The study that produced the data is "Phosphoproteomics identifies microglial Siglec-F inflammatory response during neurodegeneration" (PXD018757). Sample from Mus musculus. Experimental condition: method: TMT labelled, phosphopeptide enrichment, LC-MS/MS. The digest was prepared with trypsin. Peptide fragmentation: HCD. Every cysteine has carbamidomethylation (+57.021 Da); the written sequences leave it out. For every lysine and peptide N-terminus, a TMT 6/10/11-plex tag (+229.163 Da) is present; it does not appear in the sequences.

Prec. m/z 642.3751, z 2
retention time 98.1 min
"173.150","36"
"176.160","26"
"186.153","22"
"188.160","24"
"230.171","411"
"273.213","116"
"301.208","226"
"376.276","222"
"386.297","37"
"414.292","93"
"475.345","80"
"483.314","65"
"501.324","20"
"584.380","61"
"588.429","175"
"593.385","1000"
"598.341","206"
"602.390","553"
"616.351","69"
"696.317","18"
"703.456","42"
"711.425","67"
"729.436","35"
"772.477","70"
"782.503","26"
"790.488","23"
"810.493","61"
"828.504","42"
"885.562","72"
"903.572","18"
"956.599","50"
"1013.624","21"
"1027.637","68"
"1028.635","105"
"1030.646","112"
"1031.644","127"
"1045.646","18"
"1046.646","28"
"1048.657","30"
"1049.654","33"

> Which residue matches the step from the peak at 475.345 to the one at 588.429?
The difference is 113.084, which corresponds to leucine or isoleucine (L/I), residue mass 113.084.

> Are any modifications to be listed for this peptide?
Yes, it is modified: phosphorylation on S3.

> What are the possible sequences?
ALS(ph)DLVK (99%)

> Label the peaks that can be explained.
593.385 [precursor-H3PO4++] | 230.171 [intact tag] | 301.208 [b1] | 376.276 [y1] | 598.341 [b4-H3PO4] | 588.429 [y3] | 273.213 [a1] | 414.292 [b2] | 475.345 [y2] | 885.562 [y6-H3PO4] | 772.477 [y5-H3PO4] | 711.425 [b5-H3PO4] | 483.314 [b3-H3PO4] | 810.493 [b6-H3PO4] | 703.456 [y4] | 386.297 [a2] | 696.317 [b4]